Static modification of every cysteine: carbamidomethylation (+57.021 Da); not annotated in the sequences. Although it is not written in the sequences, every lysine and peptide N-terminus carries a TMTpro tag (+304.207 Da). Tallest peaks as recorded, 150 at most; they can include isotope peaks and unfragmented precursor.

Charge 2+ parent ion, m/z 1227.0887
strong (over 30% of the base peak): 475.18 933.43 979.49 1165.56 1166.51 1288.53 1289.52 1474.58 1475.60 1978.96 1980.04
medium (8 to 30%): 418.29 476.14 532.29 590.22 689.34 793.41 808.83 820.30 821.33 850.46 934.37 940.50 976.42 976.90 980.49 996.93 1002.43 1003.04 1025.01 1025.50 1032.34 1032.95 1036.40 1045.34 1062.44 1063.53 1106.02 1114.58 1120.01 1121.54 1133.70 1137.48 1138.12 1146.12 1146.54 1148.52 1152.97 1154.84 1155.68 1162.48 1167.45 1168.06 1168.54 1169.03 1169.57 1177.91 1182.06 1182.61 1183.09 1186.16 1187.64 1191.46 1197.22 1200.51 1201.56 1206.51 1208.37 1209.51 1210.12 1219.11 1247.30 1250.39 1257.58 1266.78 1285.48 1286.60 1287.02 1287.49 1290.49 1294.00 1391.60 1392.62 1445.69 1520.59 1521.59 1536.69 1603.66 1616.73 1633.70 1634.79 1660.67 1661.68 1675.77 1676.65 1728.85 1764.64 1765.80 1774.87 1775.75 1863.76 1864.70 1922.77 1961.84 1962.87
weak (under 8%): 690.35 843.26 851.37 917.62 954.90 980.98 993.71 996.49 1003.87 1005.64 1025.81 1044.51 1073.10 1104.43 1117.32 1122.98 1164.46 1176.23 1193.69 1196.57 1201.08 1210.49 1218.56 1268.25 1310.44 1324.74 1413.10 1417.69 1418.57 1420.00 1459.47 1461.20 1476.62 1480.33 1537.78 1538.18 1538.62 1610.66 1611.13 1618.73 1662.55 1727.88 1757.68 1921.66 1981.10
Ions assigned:
* 475.18 = y(3)
* 590.22 = y(4)
* 689.34 = y(5)
* 820.30 = y(6)
* 933.43 = y(7)
* 1062.44 = y(8)
* 1191.46 = y(9)
* 1288.53 = y(10)
* 1417.69 = y(11)
* 1474.58 = y(12)
* 1603.66 = y(13)
* 1660.67 = y(14)
* 1774.87 = y(15)
* 1921.66 = y(16)
* 418.29 = b(1)
* 532.29 = b(2)
* 793.41 = b(4)
* 850.46 = b(5)
* 979.49 = b(6)
* 1036.40 = b(7)
* 1165.56 = b(8)
* 1391.60 = b(10)
* 1520.59 = b(11)
* 1633.70 = b(12)
* 1978.96 = b(15)
* 1044.51 = y(8)-H2O
* 1757.68 = y(15)-NH3
* 1148.52 = b(8)-NH3
* 1616.73 = b(12)-NH3
* 1961.84 = b(15)-NH3
* 1137.48 = a(8)
* 476.14 = y(3) isotope
* 690.35 = y(5) isotope
* 821.33 = y(6) isotope
* 934.37 = y(7) isotope
* 980.49 = b(6) isotope
* 1166.51 = b(8) isotope
* 1289.52 = y(10) isotope
* 1392.62 = b(10) isotope
* 1418.57 = y(11) isotope
* 1475.60 = y(12) isotope
* 1521.59 = b(11) isotope
* 1634.79 = b(12) isotope
* 1661.68 = y(14) isotope
* 1922.77 = y(16) isotope
* 1962.87 = b(15)-NH3 isotope
* 1980.04 = b(15) isotope
Top hit: LNFNGEGEPEELMVDNWR (99%)
Modifications: only the fixed ones; Molecular formula: C101[13C]7H162N26[15N]2O35S; Share of listed intensity explained: 49%; Bonds covered: 15 of 17; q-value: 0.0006; Stretches of unproven order: N16-R18

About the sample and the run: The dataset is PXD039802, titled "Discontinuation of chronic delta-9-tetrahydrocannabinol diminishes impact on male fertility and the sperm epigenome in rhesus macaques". The sample is from Macaca mulatta. The sample: run type: fraction series; material: seminal fluid; mixed conditions: pre-THC, moderate THC, heavy THC and post-discontinuation samples plus pooled reference. Enzymatic digestion was performed using trypsin. The mass spectrometer used for acquisition was Orbitrap Fusion. The fragment scans are low resolution (about ±0.5 m/z).